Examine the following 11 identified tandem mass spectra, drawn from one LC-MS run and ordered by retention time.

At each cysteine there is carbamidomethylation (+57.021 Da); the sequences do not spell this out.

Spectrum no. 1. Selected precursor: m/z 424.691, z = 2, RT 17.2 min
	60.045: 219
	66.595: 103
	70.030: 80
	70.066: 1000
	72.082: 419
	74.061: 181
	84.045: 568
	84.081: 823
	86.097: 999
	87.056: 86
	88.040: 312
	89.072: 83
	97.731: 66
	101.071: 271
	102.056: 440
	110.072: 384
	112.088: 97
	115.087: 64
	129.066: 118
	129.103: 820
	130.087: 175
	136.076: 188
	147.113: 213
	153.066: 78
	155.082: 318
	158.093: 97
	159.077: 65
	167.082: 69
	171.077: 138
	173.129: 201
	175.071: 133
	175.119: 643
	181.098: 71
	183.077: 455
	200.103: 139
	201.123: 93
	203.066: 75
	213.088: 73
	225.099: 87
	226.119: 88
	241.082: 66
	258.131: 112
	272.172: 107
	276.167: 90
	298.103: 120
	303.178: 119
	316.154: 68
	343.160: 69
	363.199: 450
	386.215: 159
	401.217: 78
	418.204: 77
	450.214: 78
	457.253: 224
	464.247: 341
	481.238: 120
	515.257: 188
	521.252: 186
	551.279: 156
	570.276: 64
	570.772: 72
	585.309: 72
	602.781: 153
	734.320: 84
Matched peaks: 175.119 (y1 +R), 276.167 (y2 +T), 363.199 (y3 +S), 464.247 (y4 +T), 551.279 (y5 +S), 183.077 (b2 +[Gln->pyro-Glu]-QA), 298.103 (b3 +D), 158.093 (y1-NH3), 84.045 (a1), 155.082 (a2), 60.045 (imm. S), 74.061 (imm. T), 88.040 (imm. D), 101.071 (imm. Q), 112.088 (imm. R-NH3)
Possible identities:
1) [Gln->pyro-Glu]-QADSTSTR (0.99)

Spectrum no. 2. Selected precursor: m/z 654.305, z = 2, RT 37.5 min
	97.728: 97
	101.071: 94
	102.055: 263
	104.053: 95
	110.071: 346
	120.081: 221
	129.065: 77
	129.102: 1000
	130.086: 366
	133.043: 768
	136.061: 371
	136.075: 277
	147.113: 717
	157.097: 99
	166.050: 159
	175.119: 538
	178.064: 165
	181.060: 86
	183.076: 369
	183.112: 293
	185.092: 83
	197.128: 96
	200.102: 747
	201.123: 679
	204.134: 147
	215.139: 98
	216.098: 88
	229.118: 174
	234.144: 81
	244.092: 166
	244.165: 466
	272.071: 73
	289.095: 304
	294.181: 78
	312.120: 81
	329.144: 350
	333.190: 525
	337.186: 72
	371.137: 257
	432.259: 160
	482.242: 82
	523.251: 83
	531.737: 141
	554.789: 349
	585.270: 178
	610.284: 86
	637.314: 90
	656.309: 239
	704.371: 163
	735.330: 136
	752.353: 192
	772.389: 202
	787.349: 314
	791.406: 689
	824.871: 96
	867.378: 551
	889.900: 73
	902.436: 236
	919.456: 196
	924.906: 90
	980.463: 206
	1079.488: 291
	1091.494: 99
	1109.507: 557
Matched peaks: 147.113 (y1 +K), 333.190 (y2 +W), 432.259 (y3 +V), 704.371 (y6 +SGQ), 791.406 (y7 +S), 919.456 (y8 +Q), 1079.488 (y9 +C), 229.118 (b2 +EV), 129.102 (y1-H2O), 130.086 (y1-NH3), 902.436 (y8-NH3), 531.737 (y9-NH3^2), 371.137 (b3-H2O), 102.055 (a1), 201.123 (a2), 101.071 (imm. Q), 133.043 (imm. C(cam))
Possible identities:
1) EVCQSSGQVWK (0.99)

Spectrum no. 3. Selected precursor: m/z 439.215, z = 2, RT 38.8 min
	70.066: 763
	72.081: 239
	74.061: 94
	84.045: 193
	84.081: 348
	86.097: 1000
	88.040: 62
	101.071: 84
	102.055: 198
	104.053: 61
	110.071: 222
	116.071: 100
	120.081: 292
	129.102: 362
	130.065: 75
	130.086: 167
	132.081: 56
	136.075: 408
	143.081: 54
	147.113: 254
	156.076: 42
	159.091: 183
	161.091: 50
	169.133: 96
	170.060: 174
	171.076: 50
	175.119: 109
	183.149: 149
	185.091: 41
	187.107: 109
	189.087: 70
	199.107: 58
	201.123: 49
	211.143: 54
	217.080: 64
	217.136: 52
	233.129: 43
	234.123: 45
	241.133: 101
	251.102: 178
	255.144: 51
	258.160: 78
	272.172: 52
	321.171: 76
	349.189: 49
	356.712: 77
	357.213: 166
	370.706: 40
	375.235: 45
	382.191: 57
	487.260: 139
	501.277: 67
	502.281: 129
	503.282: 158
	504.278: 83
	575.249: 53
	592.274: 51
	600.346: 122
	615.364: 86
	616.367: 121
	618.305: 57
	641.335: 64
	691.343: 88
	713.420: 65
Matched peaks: 147.113 (y1 +K), 349.189 (y3 +AM), 592.274 (y5 +QD), 691.343 (y6 +V), 129.102 (y1-H2O), 130.086 (y1-NH3), 575.249 (y5-NH3), 258.160 (a2), 72.081 (imm. V), 84.045 (imm. Q-NH3), 84.081 (imm. K-NH3), 88.040 (imm. D), 101.071 (imm. Q), 104.053 (imm. M), 159.091 (imm. W)
Possible identities:
1) WVQDAMK (0.90)

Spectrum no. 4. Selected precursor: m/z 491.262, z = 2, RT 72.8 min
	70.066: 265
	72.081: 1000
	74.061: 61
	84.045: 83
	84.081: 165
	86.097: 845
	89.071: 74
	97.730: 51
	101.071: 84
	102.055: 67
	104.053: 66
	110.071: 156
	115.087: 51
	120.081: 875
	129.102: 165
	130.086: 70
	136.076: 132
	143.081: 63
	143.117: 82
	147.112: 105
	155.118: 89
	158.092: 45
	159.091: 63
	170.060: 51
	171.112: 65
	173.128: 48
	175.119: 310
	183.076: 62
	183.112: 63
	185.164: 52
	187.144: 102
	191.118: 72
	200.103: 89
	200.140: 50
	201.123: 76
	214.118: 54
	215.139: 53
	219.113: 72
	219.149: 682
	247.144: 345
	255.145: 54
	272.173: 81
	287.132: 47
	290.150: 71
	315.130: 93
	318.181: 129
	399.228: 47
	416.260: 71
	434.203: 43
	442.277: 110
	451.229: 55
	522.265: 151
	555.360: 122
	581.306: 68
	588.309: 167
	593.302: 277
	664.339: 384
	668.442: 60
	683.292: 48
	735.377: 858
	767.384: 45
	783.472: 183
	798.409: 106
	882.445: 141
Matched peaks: 175.119 (y1 +R), 451.229 (y3 +FE), 522.265 (y4 +A), 593.302 (y5 +A), 664.339 (y6 +A), 735.377 (y7 +A), 882.445 (y8 +F), 247.144 (b2 +VF), 318.181 (b3 +A), 158.092 (y1-NH3), 287.132 (y2-NH3), 434.203 (y3-NH3), 219.149 (a2), 115.087 (internal-AA-CO), 143.081 (internal-AA), 191.118 (internal-FA-CO), 214.118 (internal-AAA), 219.113 (internal-FA), 290.150 (internal-FAA), 72.081 (imm. V), 84.045 (imm. E-H2O), 102.055 (imm. E), 120.081 (imm. F)
Possible identities:
1) VFAAAAFER (0.99)

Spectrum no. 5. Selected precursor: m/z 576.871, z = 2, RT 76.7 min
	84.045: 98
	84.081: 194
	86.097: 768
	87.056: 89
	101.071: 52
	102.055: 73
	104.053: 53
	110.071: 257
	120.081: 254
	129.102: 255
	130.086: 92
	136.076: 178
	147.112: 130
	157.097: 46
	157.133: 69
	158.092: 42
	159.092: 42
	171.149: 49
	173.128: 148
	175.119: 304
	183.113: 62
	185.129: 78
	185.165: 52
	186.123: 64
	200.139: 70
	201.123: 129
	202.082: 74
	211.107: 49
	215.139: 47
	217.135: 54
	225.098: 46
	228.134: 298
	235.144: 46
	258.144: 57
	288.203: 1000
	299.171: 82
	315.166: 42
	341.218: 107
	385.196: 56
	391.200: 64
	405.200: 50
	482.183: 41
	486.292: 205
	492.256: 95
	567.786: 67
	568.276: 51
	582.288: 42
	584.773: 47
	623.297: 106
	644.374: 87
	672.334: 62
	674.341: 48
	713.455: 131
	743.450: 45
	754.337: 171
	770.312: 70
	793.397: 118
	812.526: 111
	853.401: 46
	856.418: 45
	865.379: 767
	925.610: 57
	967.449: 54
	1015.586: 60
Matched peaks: 147.112 (y1 +K), 486.292 (y4 +PLE), 713.455 (y6 +VK), 812.526 (y7 +V), 925.610 (y8 +L), 228.134 (b2 +LN), 341.218 (b3 +L), 129.102 (y1-H2O), 130.086 (y1-NH3), 258.144 (y2-H2O), 211.107 (b2-NH3), 200.139 (a2), 84.045 (imm. E-H2O), 84.081 (imm. K-NH3), 86.097 (imm. L/I), 87.056 (imm. N), 102.055 (imm. E)
Possible identities:
1) LNLVVKPLEK (0.99)
Likely interfering peptide: LANVMMGPYR [z=2] - 175.119 (y1), 185.129 (b2), 299.171 (b3), 492.256 (y4), 623.297 (y5), 754.337 (y6), 853.401 (y7), 967.449 (y8)

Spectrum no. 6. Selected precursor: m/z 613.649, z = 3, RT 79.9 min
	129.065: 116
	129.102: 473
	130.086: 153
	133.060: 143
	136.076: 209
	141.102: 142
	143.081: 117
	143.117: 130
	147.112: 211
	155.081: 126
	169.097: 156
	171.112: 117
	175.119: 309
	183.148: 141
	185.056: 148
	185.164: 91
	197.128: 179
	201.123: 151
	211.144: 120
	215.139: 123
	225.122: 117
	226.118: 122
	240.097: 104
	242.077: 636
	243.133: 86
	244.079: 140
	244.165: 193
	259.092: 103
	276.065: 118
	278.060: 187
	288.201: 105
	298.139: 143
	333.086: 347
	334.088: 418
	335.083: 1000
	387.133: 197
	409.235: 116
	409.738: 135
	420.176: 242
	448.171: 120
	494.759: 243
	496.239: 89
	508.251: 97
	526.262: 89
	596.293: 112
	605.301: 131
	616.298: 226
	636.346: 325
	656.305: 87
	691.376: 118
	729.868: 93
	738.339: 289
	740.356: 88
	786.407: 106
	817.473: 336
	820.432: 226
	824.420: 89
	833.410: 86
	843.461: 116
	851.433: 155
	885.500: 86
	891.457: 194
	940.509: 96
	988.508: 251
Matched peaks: 147.112 (y1 +K), 691.376 (y6), 891.457 (y8 +AE), 988.508 (y9 +P), 494.759 (y9^2), 201.123 (b2 +IS), 526.262 (b5 +HTS), 738.339 (b7 +PD), 851.433 (b8 +I), 129.102 (y1-H2O), 130.086 (y1-NH3), 508.251 (b5-H2O), 605.301 (b6-H2O), 833.410 (b8-H2O), 298.139 (internal-PAE), 656.305 (internal-PAEVQM)
Possible identities:
1) ISHTSPDIPAEVQMSVK (0.99)

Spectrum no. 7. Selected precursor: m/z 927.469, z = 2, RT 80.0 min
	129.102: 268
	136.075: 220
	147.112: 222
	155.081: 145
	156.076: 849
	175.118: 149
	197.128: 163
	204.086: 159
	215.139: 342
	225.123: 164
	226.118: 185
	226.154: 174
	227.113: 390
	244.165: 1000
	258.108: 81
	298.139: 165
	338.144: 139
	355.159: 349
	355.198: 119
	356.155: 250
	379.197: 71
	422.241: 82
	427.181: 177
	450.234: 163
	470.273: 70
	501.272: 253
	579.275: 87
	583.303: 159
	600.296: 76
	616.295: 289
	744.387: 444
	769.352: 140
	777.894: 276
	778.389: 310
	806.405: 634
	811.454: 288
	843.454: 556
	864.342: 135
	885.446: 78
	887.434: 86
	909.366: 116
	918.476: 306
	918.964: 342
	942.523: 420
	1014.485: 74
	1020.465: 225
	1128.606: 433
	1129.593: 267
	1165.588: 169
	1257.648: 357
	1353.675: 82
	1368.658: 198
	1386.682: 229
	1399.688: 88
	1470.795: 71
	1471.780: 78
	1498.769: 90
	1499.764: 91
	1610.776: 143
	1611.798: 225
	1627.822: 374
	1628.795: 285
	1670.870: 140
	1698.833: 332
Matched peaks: 147.112 (y1 +K), 244.165 (y2 +P), 501.272 (y4 +QE), 616.295 (y5 +D), 744.387 (y6 +K), 843.454 (y7 +V), 942.523 (y8 +V), 1128.606 (y9 +W), 1257.648 (y10 +E), 1386.682 (y11 +E), 777.894 (y13^2 +PA), 1611.798 (y14 +G), 806.405 (y14^2), 1353.675 (b12), 1610.776 (b14 +QE), 129.102 (y1-H2O), 226.154 (y2-H2O), 355.198 (y3-H2O), 1368.658 (y11-H2O), 225.123 (b2-H2O), 379.197 (b4-H2O), 450.234 (b5-H2O), 579.275 (b6-H2O), 215.139 (a2), 918.476 (precursor-H2O^2), 918.964 (precursor-NH3^2), 155.081 (internal-GP), 226.118 (internal-GPA), 258.108 (internal-QE), 298.139 (internal-PAE), 355.159 (internal-QEP), 427.181 (internal-PAEE), 778.389 (y13^2 isotope)
Possible identities:
1) EIGPAEEWVVKDQEPK (0.99)

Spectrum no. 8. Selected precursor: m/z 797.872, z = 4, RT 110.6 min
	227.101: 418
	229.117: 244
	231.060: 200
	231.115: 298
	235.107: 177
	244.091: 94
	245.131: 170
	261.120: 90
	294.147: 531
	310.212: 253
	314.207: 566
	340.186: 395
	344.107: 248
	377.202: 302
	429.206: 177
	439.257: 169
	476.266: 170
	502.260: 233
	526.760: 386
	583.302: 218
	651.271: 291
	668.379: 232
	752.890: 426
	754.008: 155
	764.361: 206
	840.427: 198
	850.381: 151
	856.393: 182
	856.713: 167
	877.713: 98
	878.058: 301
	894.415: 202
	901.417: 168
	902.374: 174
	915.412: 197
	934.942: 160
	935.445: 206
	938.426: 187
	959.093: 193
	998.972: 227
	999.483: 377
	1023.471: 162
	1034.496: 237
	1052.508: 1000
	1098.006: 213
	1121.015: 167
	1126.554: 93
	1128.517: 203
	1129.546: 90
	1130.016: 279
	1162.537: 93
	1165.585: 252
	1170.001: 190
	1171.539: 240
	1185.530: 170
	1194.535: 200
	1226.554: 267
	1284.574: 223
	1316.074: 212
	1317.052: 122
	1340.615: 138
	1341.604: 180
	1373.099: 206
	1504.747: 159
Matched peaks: 294.147 (y2 +M[Oxidation]K), 651.271 (y5 +NQD), 764.361 (y6 +I), 901.417 (y7 +H), 1130.016 (y19^2), 1316.074 (y22^2 +DEQ), 877.713 (y22^3), 915.412 (y23^3 +L), 959.093 (y24^3 +M), 314.207 (b3 +TLV), 850.381 (y14-NH3^2), 1098.006 (y19-CH4SO^2), 1121.015 (y19-H2O^2)
Possible identities:
1) TLVMLDEQGEQLDRVEEGMNHINQDM[Oxidation]K (0.90)

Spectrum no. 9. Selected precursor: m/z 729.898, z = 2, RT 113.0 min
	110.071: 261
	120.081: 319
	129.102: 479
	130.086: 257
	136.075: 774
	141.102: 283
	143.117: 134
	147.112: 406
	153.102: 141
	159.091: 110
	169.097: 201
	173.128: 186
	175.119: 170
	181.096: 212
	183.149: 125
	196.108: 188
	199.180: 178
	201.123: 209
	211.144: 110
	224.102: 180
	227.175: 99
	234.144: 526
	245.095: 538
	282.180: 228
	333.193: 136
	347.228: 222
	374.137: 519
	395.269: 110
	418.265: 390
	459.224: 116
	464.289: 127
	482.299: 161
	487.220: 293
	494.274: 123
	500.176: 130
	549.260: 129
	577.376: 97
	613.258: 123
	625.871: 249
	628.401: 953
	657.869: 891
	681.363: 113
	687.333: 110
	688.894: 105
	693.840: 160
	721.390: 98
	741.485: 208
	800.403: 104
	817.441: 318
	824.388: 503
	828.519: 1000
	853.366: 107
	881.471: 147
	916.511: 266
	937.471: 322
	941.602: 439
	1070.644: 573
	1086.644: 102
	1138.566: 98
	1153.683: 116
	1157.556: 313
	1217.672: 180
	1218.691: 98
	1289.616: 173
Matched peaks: 147.112 (y1 +K), 234.144 (y2 +S), 347.228 (y3 +L), 418.265 (y4 +A), 628.401 (y6 +PI), 741.485 (y7 +L), 828.519 (y8 +S), 941.602 (y9 +I), 1070.644 (y10 +E), 1217.672 (y11 +M[Oxidation]), 657.869 (y12^2 +P), 129.102 (y1-H2O), 130.086 (y1-NH3), 1153.683 (y11-CH4SO), 625.871 (y12-CH4SO^2), 224.102 (b3-H2O), 500.176 (b5-H2O), 613.258 (b6-H2O), 282.180 (internal-PIA), 374.137 (internal-PM[Oxidation]E), 482.299 (internal-PIALS), 487.220 (internal-PM[Oxidation]EI), 687.333 (internal-PM[Oxidation]EISL)
Possible identities:
1) GSPM[Oxidation]EISLPIALSK (0.99)
Likely interfering peptide: VGSHITGGDIYGIVNENSLIK [z=3] - 494.274 (b5), 817.441 (y7), 824.388 (b9), 916.511 (y8), 937.471 (b10), 1157.556 (b12)

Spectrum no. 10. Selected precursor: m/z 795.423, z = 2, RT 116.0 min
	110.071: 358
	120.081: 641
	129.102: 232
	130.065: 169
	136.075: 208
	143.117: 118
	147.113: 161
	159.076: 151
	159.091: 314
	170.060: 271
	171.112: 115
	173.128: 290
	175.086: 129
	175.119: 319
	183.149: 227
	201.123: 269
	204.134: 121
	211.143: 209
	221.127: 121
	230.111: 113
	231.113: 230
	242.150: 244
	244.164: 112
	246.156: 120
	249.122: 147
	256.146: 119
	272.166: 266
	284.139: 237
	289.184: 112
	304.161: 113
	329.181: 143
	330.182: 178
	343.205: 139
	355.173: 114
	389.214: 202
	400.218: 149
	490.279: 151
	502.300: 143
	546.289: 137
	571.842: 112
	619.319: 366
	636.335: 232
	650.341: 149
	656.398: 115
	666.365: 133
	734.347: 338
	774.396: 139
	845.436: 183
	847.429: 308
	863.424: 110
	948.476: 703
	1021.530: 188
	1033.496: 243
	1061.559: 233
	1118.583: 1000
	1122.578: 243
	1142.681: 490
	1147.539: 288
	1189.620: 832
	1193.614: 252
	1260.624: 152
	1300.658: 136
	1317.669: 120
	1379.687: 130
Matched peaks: 147.113 (y1 +K), 204.134 (y2 +G), 389.214 (y4 +NA), 502.300 (y5 +I), 1021.530 (y10), 1122.578 (y11 +T), 1193.614 (y12 +A), 1379.687 (y13 +W), 211.143 (b2 +LP), 129.102 (y1-H2O), 183.149 (a2), 136.075 (imm. Y), 159.091 (imm. W)
Possible identities:
1) LPWATGYAEVINAGK (0.95)

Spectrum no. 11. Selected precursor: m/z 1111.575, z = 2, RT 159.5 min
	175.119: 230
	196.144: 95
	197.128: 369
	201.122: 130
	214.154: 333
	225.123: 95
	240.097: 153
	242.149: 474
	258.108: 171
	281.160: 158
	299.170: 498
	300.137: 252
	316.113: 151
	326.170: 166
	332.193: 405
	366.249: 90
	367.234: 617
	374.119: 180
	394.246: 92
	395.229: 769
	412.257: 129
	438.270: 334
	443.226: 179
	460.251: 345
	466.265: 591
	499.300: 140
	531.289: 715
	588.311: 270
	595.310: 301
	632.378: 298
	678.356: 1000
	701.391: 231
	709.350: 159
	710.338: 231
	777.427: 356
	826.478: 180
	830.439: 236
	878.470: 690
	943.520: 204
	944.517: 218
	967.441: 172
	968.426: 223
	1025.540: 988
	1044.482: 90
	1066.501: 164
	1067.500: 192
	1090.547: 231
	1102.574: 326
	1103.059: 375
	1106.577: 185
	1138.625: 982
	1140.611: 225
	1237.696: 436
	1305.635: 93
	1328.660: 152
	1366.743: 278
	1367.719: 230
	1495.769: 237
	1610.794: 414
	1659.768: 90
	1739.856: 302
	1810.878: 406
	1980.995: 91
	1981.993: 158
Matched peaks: 332.193 (y3 +GQK), 460.251 (y4 +Q), 531.289 (y5 +A), 678.356 (y6 +F), 777.427 (y7 +V), 878.470 (y8 +T), 1025.540 (y9 +F), 1138.625 (y10 +L), 1237.696 (y11 +V), 1366.743 (y12 +E), 1495.769 (y13 +E), 1610.794 (y14 +D), 1739.856 (y15 +E), 1810.878 (y16 +A), 1980.995 (y18 +GL), 242.149 (b2 +QL), 299.170 (b3 +G), 412.257 (b4 +L), 443.226 (y4-NH3), 225.123 (b2-NH3), 281.160 (b3-H2O), 394.246 (b4-H2O), 395.229 (b4-NH3), 466.265 (b5-NH3), 595.310 (b6-NH3), 709.350 (b7-H2O), 710.338 (b7-NH3), 967.441 (b9-H2O), 968.426 (b9-NH3), 1066.501 (b10-H2O), 1067.500 (b10-NH3), 214.154 (a2), 1102.574 (precursor-H2O^2), 1103.059 (precursor-NH3^2), 201.122 (internal-TV), 316.113 (internal-AED), 374.119 (internal-EDE), 1981.993 (y18 isotope)
Possible identities:
1) QLGLAEDEEVLFTVFAQGQK (0.99)

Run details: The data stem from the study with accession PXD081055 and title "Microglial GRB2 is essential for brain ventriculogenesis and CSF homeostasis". The biological material was derived from Mus musculus. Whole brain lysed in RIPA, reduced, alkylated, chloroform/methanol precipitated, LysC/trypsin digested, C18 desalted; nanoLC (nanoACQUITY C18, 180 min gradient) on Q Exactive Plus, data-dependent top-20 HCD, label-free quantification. The sample: material: whole brain; genotype: microglia-specific Grb2 knockout (Cx3cr1-Cre Grb2 fl/fl); health: hydrocephalus. enzyme=trypsin. Setup: Q Exactive Plus, HCD.